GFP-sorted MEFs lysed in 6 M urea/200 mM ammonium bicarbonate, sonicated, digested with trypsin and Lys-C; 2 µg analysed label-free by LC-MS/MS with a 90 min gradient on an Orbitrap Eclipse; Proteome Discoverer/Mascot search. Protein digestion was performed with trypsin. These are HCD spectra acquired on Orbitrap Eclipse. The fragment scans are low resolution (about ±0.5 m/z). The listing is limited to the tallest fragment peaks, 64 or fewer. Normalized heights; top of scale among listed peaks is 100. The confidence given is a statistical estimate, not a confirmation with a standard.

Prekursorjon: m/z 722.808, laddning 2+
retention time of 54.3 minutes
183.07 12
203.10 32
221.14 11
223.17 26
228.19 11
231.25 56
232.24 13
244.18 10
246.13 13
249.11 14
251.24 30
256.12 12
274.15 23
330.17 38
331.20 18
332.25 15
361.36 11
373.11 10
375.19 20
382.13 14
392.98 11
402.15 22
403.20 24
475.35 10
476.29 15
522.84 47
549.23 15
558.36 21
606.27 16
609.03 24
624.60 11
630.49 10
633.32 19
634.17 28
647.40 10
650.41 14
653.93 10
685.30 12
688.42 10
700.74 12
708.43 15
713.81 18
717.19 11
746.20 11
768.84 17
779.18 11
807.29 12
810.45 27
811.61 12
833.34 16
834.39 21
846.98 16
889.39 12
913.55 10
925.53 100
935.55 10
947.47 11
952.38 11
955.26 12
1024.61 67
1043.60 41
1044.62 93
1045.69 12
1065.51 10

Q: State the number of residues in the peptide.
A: Peptide length = 13 residues.

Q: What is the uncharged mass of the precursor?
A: Taking the proton mass 1.00728 off the m/z and then multiplying by 2 gives 1443.601 Da.

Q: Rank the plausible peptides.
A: {"GDTFVDC(cam)TGMDVK": "99%"}

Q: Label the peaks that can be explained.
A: 925.53 [y8], 1024.61 [y9], 810.45 [y7], 403.20 [b4-18], 274.15 [b3], 713.81 [precursor-18^2], 549.23 [y5], 650.41 [y6], 246.13 [a3 or y2], 256.12 [b3-18], 811.61 [y7 isotope], 228.19 [y2-18], 361.36 [y3], 475.35 [y4-17], 935.55 [b9-18]

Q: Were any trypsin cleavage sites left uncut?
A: No site was missed.

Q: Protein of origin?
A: SHC SH2 domain-binding protein 1 (Shcbp1, Q9Z179), residues 420 to 432.

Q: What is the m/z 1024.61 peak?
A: The ion y9 accounts for m/z 1024.61: the last 9 residues (VDCTGMDVK), charge 1+.

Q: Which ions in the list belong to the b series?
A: b3.